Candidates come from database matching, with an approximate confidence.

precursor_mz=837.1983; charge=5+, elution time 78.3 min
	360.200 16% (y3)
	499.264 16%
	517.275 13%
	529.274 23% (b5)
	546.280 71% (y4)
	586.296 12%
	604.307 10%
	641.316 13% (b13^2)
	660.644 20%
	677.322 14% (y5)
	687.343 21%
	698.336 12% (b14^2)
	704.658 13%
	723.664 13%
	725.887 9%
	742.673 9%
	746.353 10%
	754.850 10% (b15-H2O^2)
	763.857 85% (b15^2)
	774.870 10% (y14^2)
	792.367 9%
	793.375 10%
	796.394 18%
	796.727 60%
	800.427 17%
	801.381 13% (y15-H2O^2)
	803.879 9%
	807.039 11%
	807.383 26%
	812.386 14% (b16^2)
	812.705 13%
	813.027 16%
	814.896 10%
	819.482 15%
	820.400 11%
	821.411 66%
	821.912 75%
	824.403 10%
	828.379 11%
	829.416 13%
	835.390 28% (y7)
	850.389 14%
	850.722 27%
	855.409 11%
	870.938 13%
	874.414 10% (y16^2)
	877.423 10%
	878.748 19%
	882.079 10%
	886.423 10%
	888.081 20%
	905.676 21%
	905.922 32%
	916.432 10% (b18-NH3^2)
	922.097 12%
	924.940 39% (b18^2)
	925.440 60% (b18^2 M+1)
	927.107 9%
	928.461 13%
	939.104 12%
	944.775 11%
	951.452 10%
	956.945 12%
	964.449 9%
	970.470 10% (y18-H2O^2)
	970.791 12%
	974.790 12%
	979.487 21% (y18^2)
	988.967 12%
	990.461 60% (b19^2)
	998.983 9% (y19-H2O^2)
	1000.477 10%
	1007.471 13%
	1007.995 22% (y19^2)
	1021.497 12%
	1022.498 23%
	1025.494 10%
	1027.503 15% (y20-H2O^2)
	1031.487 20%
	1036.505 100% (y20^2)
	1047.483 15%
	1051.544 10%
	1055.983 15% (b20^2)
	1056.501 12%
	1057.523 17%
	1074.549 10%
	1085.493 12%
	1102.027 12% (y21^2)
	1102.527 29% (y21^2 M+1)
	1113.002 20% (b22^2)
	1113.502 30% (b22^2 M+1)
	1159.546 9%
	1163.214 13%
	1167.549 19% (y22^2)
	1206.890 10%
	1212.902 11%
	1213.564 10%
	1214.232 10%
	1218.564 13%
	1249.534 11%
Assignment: DRVSAPPGSSAQQNMPPQMMGGPIQASAEVAQQGTMWQGR - highly likely
Modifications: none | Theoretical neutral mass: 4180.9299 Da | Mass error: +6.0 ppm | Backbone bonds with an ion: 16 of 39 | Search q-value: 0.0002 | Source protein: AT-rich interactive domain-containing protein 1A (Arid1a, A2BH40) | Position in protein: 1463-1502 | Measured neutral mass: 4180.955 Da

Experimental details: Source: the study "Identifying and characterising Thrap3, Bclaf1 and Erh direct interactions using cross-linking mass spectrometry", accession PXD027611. The sample analysed here came from Mus musculus. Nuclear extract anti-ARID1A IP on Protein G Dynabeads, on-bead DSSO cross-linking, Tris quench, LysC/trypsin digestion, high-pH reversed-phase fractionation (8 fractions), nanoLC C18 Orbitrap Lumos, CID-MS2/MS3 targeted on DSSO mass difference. Sample conditions: strain: mouse embryonic stem cells; material: nuclear extract; treatment: DSSO cross-linking; extract: anti-ARID1A immunoprecipitation, high-pH reversed-phase fractionated. enzyme=trypsin. The spectra come from Orbitrap Fusion Lumos, and fragmentation was by CID.